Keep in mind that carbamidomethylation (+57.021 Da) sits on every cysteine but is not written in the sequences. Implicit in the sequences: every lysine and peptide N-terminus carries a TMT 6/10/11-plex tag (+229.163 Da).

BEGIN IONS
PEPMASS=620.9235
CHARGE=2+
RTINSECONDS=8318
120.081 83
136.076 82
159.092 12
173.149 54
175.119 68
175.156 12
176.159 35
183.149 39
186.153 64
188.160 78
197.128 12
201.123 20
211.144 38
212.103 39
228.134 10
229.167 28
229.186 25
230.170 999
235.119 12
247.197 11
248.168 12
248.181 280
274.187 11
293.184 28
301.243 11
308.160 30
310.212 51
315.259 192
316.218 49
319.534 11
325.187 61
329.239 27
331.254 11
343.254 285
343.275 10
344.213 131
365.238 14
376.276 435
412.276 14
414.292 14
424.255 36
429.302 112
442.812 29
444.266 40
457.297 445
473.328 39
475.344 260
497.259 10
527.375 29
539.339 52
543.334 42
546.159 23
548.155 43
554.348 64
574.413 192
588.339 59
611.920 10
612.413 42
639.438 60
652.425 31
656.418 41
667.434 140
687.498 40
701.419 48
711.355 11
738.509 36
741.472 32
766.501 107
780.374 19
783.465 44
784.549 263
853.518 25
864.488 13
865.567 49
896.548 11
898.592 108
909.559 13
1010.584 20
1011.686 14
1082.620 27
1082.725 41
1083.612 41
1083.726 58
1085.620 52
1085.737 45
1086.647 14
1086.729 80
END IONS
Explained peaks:
- y1, 376.276
- y2, 475.344
- y3, 574.413
- y4, 687.498
- y5, 784.549
- y6, 898.592
- b1, 343.254
- b2, 457.297
- b3, 554.348
- b4, 667.434
- b5, 766.501
- b6, 865.567
- a1, 315.259
- a2, 429.302
- a4, 639.438
- a5, 738.509
- precursor-H2O++, 611.920
- precursor-NH3++, 612.413
- internal PI-CO, 183.149
- internal PI, 211.144
- internal NP, 212.103
- internal PIV, 310.212
- internal NPI, 325.187
- internal NPIV, 424.255
- intact tag, 230.170
Rank 1: LNPIVVK (very high, 99%)
Mods: only the fixed ones
Calculated mass: 1239.8320 Da
Mass error: +0.3 ppm
Matched intensity: 64%
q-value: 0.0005
Source protein: Symplekin (SYMPK, Q92797)

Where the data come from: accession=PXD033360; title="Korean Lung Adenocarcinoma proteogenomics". The analysed material came from Homo sapiens. Sample conditions: material: lung tissue; clinical group: never-smoker lung adenocarcinoma without EGFR or ALK alteration; extract: tryptic peptides, high-pH reversed-phase fraction, global proteome; fraction: 2. Digestion was done with trypsin. MS2 spectra: HCD, acquired on Q Exactive.